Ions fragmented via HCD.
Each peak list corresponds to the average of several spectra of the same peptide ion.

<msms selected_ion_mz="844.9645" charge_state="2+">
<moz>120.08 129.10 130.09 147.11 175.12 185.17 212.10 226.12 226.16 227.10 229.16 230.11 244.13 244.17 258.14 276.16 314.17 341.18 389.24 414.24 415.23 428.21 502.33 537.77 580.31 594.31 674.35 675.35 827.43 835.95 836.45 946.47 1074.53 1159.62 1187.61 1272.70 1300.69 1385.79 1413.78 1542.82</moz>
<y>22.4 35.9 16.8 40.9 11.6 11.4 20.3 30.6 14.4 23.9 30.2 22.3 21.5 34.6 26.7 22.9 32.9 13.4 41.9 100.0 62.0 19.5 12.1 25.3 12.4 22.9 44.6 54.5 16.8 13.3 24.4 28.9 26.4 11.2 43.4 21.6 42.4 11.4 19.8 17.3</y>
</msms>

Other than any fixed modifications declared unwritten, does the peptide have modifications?
None to report.

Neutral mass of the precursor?
The expression (m/z − 1.00728) × 2 evaluates to 1687.914 Da.

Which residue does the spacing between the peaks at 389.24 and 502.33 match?
The gap amounts to 113.09; the matching residue is leucine or isoleucine (L/I) at residue mass 113.08.

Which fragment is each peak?
immonium F 120.08, y1-H2O 129.10, y1-NH3 130.09, y1 147.11, y2-H2O 258.14, y2 276.16, y3 389.24, y4 502.33, b9^2 537.77, b10^2 594.31, precursor-NH3^2 836.45, b8 946.47, b9 1074.53, a10 1159.62, b10 1187.61, a11 1272.70, b11 1300.69, a12 1385.79, b12 1413.78, b13 1542.82

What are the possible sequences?
FLREGVEDQLILEK
Confidence: 0.99
Lower-ranked matches: none

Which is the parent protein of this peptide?
Uncharacterized protein YniB (yniB, P76208), residues 114 to 127.

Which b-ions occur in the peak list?
b8, b9, b10, b11, b12 and b13.